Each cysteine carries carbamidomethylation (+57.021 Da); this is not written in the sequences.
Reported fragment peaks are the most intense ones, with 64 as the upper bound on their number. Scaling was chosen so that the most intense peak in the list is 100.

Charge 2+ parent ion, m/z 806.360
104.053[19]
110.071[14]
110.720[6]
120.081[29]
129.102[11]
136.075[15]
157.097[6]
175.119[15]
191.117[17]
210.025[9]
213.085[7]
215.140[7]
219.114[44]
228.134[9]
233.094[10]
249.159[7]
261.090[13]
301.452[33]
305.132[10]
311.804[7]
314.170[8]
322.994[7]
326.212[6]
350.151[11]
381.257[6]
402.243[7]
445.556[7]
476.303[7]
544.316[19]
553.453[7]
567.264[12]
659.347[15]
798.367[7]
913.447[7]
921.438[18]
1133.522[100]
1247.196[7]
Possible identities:
- FAMEPDDFDANALR (0.99)
Elemental formula: C70H102N18O24S
Calculated mass: 1610.7035 Da
Share of listed intensity explained: 61%
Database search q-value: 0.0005
Precursor neutral mass: 1610.705 Da
Peak annotations:
104.053[19] <imm M>
110.071[14] <unassigned>
110.720[6] <unassigned>
120.081[29] <imm F>
129.102[11] <unassigned>
136.075[15] <unassigned>
157.097[6] <unassigned>
175.119[15] <y1>
191.117[17] <a2>
210.025[9] <unassigned>
213.085[7] <PD internal>
215.140[7] <unassigned>
219.114[44] <b2>
228.134[9] <unassigned>
233.094[10] <ME-CO internal>
249.159[7] <unassigned>
261.090[13] <ME internal>
301.452[33] <unassigned>
305.132[10] <unassigned>
311.804[7] <unassigned>
314.170[8] <unassigned>
322.994[7] <unassigned>
326.212[6] <unassigned>
350.151[11] <b3>
381.257[6] <unassigned>
402.243[7] <unassigned>
445.556[7] <unassigned>
476.303[7] <unassigned>
544.316[19] <y5>
553.453[7] <unassigned>
567.264[12] <y10^2+>
659.347[15] <y6>
798.367[7] <unassigned>
913.447[7] <unassigned>
921.438[18] <y8>
1133.522[100] <y10>
1247.196[7] <unassigned>

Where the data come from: The sample under study is from Sus scrofa domesticus. The digestion used trypsin. Instrument and fragmentation method: Q Exactive HF, HCD.